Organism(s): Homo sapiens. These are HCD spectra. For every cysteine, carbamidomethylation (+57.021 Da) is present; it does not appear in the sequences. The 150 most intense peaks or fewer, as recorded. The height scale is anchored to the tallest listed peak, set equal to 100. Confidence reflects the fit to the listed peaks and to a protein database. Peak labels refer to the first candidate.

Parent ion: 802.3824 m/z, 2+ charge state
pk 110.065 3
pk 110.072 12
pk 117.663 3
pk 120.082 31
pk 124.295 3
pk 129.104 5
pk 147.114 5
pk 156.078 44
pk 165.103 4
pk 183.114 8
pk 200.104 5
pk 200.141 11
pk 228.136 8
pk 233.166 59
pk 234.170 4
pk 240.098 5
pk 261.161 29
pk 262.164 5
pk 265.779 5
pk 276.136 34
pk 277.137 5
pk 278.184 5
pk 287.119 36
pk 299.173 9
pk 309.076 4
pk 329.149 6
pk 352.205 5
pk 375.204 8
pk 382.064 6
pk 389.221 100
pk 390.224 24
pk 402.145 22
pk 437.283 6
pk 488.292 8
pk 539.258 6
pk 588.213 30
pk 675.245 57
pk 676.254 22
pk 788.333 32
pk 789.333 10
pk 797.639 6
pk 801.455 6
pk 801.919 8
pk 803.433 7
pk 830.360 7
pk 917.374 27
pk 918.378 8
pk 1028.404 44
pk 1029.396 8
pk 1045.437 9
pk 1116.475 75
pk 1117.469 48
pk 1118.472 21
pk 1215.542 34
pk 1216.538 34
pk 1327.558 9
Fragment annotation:
- 156.078: y(1)
- 287.119: y(2)
- 402.145: y(3)
- 588.213: y(5)
- 675.245: y(6)
- 788.333: y(7)
- 917.374: y(8)
- 1045.437: y(9)
- 1116.475: y(10)
- 1215.542: y(11)
- 261.161: b(2)
- 389.221: b(3)
- 488.292: b(4)
- 1028.404: y(9)-NH3
- 233.166: a(2)
- 200.104: internal AQ
- 200.141: internal QV-CO
- 228.136: internal QV
- 276.136: internal FQ
- 299.173: internal QVA
- 329.149: internal AQE
- 375.204: internal FQV
- 110.072: H immonium
- 120.082: F immonium
- 234.170: a(2) isotope
- 262.164: b(2) isotope
- 277.137: internal FQ isotope
- 390.224: b(3) isotope
- 676.254: y(6) isotope
- 789.333: y(7) isotope
- 918.378: y(8) isotope
- 1117.469: y(10) isotope
- 1118.472: y(10) 2nd isotope
- 1216.538: y(11) isotope
Top candidate: IFQVAQELSGEDMH 99%
Modifications: none; Molecular formula: C69H106N18O24S; Precursor mass error: +9.6 ppm; Matched intensity: 88%